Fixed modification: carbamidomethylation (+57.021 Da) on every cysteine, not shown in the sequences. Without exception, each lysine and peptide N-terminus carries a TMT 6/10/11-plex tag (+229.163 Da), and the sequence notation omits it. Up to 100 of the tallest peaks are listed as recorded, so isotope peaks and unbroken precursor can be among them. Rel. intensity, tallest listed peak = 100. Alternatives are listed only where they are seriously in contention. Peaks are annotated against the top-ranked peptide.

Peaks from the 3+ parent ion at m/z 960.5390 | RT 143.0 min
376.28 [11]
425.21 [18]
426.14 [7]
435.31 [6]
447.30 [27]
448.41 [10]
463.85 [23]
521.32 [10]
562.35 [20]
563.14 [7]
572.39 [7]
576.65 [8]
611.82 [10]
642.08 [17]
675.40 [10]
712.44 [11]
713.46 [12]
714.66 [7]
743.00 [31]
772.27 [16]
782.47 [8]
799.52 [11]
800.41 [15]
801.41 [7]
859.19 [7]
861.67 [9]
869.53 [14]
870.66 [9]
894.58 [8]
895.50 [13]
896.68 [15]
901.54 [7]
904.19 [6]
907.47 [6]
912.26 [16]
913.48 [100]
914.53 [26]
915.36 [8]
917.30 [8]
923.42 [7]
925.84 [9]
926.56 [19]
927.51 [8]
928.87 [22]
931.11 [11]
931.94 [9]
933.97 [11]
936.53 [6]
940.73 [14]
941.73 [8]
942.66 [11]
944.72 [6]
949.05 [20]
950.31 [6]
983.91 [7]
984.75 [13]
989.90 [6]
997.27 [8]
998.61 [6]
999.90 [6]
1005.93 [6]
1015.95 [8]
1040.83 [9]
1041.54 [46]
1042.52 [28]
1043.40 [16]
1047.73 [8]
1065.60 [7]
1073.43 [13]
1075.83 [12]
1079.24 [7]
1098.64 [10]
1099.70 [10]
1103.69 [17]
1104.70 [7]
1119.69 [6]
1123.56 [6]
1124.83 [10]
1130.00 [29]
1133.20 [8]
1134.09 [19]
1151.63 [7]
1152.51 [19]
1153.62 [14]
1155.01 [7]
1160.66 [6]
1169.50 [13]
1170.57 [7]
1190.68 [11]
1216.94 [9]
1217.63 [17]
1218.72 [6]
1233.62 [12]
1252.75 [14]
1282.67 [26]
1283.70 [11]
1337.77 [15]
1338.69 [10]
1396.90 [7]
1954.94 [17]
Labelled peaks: y1 at 376.28 | y6++ at 435.31 | y2 at 447.30 | y2 iso1 at 448.41 | y7++ at 463.85 | y8++ at 521.32 | y3 at 562.35 | y10++ at 642.08 | y4 at 675.40 | b5 at 713.46 | b12++ at 743.00 | y12++ at 772.27 | b6-H2O at 782.47 | b13++ at 799.52 | b6 at 800.41 | b6 iso1 at 801.41 | y6 at 869.53 | y6 iso1 at 870.66 | b7-H2O at 895.50 | b7 at 913.48 | b7 iso1 at 914.53 | y7 at 926.56 | y7 iso1 at 927.51 | y16++ at 983.91 | b17-H2O++ at 997.27 | y17++ at 1040.83 | y8 at 1041.54 | y8 iso1 at 1042.52 | y19++ at 1119.69 | b9 at 1123.56 | y9-H2O at 1151.63 | y9 at 1169.50 | y9 iso1 at 1170.57 | b21++ at 1217.63 | b22++ at 1252.75 | y10 at 1282.67 | y10 iso1 at 1283.70 | b11 at 1337.77 | b11 iso1 at 1338.69
Likeliest peptide: VANQASLPLVDFIIQN[Deamidated]GGHLDAK (prob. 0.98)
Mods: deamidation on N16
Molecular formula: C124[13C]8H213N31[15N]2O38
Error: -0.2 ppm
Share of listed intensity explained: 51%
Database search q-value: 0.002
Precursor neutral mass: 2878.595 Da
Residues whose order the peaks leave open: V1-Q4, P8-L9, V10-D11, G18-H19

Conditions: This one is from Homo sapiens. Experimental condition: fraction: 18. Enzymatic digestion was performed using trypsin. Instrument = Orbitrap Fusion Lumos; fragmentation = CID. Fragment m/z values are accurate only to about 0.5.